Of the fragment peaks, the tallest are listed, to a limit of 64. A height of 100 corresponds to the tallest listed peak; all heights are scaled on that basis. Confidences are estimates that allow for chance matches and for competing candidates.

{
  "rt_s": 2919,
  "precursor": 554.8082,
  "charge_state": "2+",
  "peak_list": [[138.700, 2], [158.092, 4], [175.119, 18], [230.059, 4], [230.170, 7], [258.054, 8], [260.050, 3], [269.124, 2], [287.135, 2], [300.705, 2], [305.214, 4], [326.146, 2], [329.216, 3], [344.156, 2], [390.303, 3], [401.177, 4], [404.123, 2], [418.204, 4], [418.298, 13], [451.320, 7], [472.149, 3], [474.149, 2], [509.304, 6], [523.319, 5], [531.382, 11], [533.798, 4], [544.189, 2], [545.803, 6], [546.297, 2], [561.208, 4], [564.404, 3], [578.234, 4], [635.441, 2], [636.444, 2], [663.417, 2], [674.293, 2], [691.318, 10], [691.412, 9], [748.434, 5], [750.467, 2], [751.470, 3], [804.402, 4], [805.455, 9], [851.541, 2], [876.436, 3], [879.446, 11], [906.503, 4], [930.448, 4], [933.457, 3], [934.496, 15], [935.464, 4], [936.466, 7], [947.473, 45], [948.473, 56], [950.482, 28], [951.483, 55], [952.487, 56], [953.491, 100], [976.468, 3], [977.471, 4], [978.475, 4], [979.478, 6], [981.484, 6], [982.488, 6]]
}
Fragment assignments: 175.119 y1 +R | 418.204 y4 +GGE | 578.234 y5 +C(+57.02) | 691.318 y6 +L | 418.298 b1 +(+304.21)-L | 531.382 b2 +L | 691.412 b3 +C(+57.02) | 748.434 b4 +G | 805.455 b5 +G | 934.496 b6 +E | 158.092 y1-NH3 | 287.135 y2-NH3 | 344.156 y3-NH3 | 401.177 y4-NH3 | 561.208 y5-NH3 | 674.293 y6-NH3 | 390.303 a1 | 663.417 a3 | 906.503 a6 | 545.803 precursor-H2O^2 | 546.297 precursor-NH3^2 | 404.123 C(+57.02)GGE internal | 305.214 tag ion
Top hit: (+304.21)-LLC(+57.02)GGER, probability 99%
Chemical formula: C40[13C]7H82N12[15N]2O14S
Monoisotopic mass: 1107.6031 Da
Mass error: -1.1 ppm
Explained intensity: 22%
Bond coverage: 6 of 6
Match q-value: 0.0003
Protein: Aldehyde dehydrogenase X, mitochondrial (ALDH1B1, P30837)
Residues: 384-390
Neutral mass: 1107.602 Da
Stretches of unproven order: none

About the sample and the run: The sample originates from Homo sapiens. Cell pellets lysed in NP-40 buffer with protease and phosphatase inhibitors; 50 µg protein trypsin-digested, TMTpro labelled, fractionated, and analysed on an Orbitrap Fusion Lumos with MS2 acquisition. Enzymatic digestion was performed using trypsin. The spectra come from Orbitrap Fusion Lumos, and fragmentation was by HCD.